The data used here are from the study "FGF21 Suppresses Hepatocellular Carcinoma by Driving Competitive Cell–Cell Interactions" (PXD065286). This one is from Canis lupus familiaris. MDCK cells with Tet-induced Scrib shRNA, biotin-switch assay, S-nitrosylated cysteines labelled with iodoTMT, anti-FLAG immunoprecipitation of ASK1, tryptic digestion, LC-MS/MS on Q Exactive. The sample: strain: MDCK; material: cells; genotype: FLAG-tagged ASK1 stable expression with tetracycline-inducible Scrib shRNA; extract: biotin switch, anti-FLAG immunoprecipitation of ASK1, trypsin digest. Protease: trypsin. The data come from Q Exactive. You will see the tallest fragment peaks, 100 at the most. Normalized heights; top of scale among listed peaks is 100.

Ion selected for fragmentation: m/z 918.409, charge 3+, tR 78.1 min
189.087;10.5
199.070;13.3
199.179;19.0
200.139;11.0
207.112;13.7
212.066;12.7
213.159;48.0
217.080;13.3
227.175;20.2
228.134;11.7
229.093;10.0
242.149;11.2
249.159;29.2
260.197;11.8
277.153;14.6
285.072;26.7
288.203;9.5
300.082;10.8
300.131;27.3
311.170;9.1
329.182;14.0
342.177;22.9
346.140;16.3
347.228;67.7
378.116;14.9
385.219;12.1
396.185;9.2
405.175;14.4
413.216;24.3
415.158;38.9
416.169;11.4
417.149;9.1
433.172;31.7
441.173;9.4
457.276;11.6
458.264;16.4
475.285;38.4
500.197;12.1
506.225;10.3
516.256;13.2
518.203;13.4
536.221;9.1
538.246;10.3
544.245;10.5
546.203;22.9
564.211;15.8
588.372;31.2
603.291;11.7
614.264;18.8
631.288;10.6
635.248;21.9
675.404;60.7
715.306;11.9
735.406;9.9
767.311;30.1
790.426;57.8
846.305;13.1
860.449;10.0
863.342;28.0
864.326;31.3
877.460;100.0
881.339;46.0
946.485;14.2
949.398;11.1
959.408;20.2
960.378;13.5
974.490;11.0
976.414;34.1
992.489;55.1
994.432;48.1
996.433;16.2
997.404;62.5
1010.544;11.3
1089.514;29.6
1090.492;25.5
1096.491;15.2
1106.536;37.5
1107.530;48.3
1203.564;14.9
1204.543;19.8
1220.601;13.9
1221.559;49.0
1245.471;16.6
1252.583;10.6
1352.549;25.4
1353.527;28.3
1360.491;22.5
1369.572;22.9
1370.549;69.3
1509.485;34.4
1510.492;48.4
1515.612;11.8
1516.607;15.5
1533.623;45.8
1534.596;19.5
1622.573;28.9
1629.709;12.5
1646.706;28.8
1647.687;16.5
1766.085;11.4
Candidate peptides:
  ESFSMANNIILYC[+45.9877]DNN[+0.9840]SDSLQSLK 90%
Protein: mitogen-activated protein kinase kinase kinase (MAP3K5, A0A8C0M897) | Taxon: Canis lupus
Annotation:
260.197: y2
347.228: y3
475.285: y4
588.372: y5
675.404: y6
790.426: y7
877.460: y8
992.489: y9
1106.536: y10
1221.559: y11
1370.549: y12
1533.623: y13
1646.706: y14
217.080: b2
767.311: b7
881.339: b8
994.432: b9
1220.601: b11
1647.687: b14
457.276: y4-H2O
458.264: y4-NH3
974.490: y9-H2O
1204.543: y11-NH3
1352.549: y12-H2O
1353.527: y12-NH3
1516.607: y13-NH3
199.070: b2-H2O
346.140: b3-H2O
433.172: b4-H2O
564.211: b5-H2O
635.248: b6-H2O
863.342: b8-H2O
864.326: b8-NH3
976.414: b9-H2O
1089.514: b10-H2O
1090.492: b10-NH3
1203.564: b11-NH3
189.087: a2
199.179: II-CO internal
200.139: NI-CO internal
227.175: II internal
228.134: NI internal
229.093: NN internal
242.149: LQ internal
249.159: LY-CO internal
277.153: LY internal
300.131: ANN internal
311.170: SLQ-H2O internal
329.182: SLQ internal
342.177: NNI internal
413.216: ANNI internal
1107.530: y10 M+1